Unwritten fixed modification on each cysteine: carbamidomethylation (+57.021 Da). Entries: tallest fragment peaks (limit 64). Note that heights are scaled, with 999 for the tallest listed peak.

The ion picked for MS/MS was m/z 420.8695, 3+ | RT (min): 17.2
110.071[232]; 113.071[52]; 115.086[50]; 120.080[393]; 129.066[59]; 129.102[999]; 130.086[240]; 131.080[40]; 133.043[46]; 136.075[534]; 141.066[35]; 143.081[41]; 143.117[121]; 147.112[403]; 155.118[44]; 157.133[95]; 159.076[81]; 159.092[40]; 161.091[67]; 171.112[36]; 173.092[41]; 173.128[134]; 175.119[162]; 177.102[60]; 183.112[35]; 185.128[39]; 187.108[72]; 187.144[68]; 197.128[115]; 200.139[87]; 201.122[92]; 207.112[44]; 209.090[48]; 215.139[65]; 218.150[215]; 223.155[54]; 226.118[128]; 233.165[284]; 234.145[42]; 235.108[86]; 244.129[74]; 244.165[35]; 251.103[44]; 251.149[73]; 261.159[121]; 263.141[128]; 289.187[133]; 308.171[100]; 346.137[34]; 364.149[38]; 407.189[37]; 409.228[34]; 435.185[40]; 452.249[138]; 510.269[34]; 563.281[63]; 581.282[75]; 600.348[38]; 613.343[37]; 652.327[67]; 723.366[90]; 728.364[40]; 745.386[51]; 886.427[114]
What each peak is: {"147.11": "y1 +K", "218.15": "y2 +A", "289.19": "y3 +A", "452.25": "y4 +Y", "652.33": "y6 +AE", "723.37": "y7 +A", "886.43": "y8 +Y", "129.10": "y1-H2O", "130.09": "y1-NH3", "200.14": "y2-H2O", "201.12": "y2-NH3", "563.28": "y5-H2O", "346.14": "internal-AEY-H2O", "364.15": "internal-AEY", "407.19": "internal-DKY", "435.19": "internal-YAAE", "136.08": "immonium Y"}
Proposed peptide: MDKYAAEYAAK
Conf.: 0.99
Mods: none | Molecular formula: C56H85N13O18S | Theoretical neutral mass: 1259.5856 Da | Mass error: +0.8 ppm | Observed mass: 1259.587 Da | Order not shown by the fragments: M1-K3, A6-E7

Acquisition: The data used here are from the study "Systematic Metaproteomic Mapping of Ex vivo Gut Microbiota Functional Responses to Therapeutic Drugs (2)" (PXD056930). Sample conditions: organism: human gut metagenome; material: feces (ex vivo cultured gut microbiota). Cleaved with trypsin. Run on Orbitrap Exploris 480, fragmented with HCD.